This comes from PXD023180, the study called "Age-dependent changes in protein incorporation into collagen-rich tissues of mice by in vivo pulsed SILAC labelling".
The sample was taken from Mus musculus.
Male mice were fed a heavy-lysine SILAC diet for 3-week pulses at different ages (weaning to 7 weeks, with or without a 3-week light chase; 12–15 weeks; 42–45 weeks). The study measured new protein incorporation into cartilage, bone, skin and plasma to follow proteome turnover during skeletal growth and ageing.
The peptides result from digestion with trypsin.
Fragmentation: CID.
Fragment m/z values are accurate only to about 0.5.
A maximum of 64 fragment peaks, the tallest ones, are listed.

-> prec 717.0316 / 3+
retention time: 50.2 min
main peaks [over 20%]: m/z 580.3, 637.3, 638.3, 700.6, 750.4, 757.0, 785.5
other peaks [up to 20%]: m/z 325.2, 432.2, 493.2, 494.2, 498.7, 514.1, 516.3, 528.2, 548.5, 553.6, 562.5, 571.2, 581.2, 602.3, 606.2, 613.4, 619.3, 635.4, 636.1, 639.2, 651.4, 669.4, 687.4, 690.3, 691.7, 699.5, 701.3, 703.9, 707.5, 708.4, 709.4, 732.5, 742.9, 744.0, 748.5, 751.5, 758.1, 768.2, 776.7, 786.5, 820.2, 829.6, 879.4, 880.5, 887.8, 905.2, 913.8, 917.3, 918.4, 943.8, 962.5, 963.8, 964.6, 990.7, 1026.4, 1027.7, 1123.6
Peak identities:
325.2  y3
493.2  y5
494.2  y5 isotope
562.5  b11^2+
580.3  y6
581.2  y6 isotope
619.3  y7-H2O
637.3  y7
638.3  y7 isotope
700.6  b13^2+
732.5  y8-H2O
750.4  y8
751.5  y8 isotope
757.0  b14^2+
785.5  b15^2+
879.4  y9
880.5  y9 isotope
1026.4  y10
1123.6  b11
Best candidate: SSNAGHQGVWVFEIGSPATAK[Label:13C(6)], 90%
Modifications: a heavy SILAC label on K21 | Calculated monoisotopic mass: 2148.0695 Da | Precursor mass error: +1.6 ppm | Cleavages seen: 7 of 20 | From protein: Nidogen-1 (Nid1, P10493) | Species: Mus musculus | Neutral mass: 2148.073 Da